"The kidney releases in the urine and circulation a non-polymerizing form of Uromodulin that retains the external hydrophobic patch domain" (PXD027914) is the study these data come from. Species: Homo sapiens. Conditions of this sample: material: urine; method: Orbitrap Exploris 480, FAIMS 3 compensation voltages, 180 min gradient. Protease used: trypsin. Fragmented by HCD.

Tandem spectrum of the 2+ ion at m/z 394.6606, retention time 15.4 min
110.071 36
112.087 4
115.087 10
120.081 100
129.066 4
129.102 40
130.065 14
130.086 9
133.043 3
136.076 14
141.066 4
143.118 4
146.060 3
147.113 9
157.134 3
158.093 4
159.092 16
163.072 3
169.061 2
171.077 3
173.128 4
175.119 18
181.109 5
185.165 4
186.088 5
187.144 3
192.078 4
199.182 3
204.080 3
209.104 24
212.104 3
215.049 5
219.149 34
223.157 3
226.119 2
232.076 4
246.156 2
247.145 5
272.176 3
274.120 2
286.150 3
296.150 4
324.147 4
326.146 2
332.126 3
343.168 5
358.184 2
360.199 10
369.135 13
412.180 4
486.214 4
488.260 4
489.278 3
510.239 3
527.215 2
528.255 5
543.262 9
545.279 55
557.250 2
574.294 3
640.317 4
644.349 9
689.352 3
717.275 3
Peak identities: 163.072 [y2], 486.214 [y4], 557.250 [y5], 717.275 [y6], 232.076 [b2], 204.080 [a2], 110.071 [Imm-H], 133.043 [Imm-C(cam)], 159.092 [Imm-W]
Peptide: AC(cam)AHWSG (confidence 60%)
Observed mass: 787.307 Da